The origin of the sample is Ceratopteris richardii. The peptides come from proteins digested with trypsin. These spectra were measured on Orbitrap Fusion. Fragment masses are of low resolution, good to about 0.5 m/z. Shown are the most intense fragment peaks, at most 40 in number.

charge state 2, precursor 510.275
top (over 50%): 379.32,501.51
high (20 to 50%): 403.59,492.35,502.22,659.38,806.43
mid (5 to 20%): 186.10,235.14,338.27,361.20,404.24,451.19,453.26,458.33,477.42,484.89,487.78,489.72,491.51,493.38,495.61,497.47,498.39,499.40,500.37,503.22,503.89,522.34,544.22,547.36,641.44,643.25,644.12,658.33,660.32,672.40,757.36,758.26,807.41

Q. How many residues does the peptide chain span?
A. Peptide length = 8 residues.

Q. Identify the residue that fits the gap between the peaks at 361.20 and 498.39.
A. The peaks are 137.19 apart, matching histidine (H) with residue mass 137.06.

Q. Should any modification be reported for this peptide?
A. No modification to report.

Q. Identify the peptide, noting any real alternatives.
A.
1. NVFHALYR | 99%

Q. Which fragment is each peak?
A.
  501.51 precursor-H2O++
  806.43 y6
  659.38 y5
  498.39 b4
  807.41 y6 isotope
  522.34 y4
  453.26 y7++
  186.10 a2
  361.20 b3
  641.44 y5-H2O
  499.40 b4 isotope
  451.19 y3
  660.32 y5 isotope
  338.27 y2

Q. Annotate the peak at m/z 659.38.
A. m/z 659.38 is y5: the last 5 residues (HALYR), charge 1+.

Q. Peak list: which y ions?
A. y2, y3, y4, y5, y6 and y7.

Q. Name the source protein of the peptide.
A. Mitochondrial dicarboxylate/tricarboxylate transporter DTC (KP509_15G061500, A0A8T2T409), residues 150 to 157 (shared; other genes: 1).

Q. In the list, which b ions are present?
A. b3 and b4.